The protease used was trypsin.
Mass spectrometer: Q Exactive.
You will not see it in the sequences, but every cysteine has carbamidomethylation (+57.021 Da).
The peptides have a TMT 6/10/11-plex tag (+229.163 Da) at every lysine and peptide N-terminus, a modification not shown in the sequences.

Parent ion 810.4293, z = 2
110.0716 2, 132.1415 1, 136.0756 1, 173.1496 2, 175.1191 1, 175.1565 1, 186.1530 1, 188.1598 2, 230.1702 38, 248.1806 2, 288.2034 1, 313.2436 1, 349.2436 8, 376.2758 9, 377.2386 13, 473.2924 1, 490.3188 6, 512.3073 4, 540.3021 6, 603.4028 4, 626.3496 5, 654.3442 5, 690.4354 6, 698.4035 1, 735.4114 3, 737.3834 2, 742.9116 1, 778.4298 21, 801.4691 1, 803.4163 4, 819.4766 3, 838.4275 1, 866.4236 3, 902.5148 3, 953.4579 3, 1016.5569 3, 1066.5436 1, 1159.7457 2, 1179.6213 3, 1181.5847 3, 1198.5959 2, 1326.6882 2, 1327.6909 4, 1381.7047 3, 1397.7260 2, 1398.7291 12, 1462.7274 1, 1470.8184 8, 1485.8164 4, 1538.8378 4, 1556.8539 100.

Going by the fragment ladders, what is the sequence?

For precursor m/z 810.4293 and charge 2+: neutral mass 1618.844 Da.

Beginning at water plus a proton (19.018), read the y ions from the C-terminus:
y1 376.2758: +357.2580 = K(+229.16)
y2 490.3188: +114.0430 = N
y3 603.4028: +113.0840 = L/I
y4 690.4354: +87.0326 = S
y5 819.4766: +129.0412 = E
What is left from the last y ion to MH+: 800.37 = a stretch of undetermined residues

b series, reading in from the N-terminus, initial value a proton (1.007):
b1 377.2386: +376.2313 = F with the terminal +229.16
b2 540.3021: +163.0635 = Y
b3 654.3442: +114.0421 = N

From b 654.3442, y 819.4766 and the neutral mass: 147.04 = M(+15.99)

Calculated mass 1618.843 Da; matched peptide FYNM[+15.9949]ESLNK. The steps do not tell L from I, so the letters chosen there are not shown by the ladders.

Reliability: very strong, 99%
Fragment matches: 136.08 = immonium Y | 230.17 = whole tag | 349.24 = a1 | 376.28 = y1 | 377.24 = b1 | 473.29 = y2-17 | 490.32 = y2 | 512.31 = a2 | 540.30 = b2 | 603.40 = y3 | 626.35 = a3 | 654.34 = b3 | 690.44 = y4 | 737.38 = b4-64 | 778.43 = precursor-64(2+) | 801.47 = y5-18 | 819.48 = y5 | 866.42 = b5-64 | 902.51 = y6-64 | 953.46 = b6-64 | 1016.56 = y7-64 | 1066.54 = b7-64 | 1179.62 = y8-64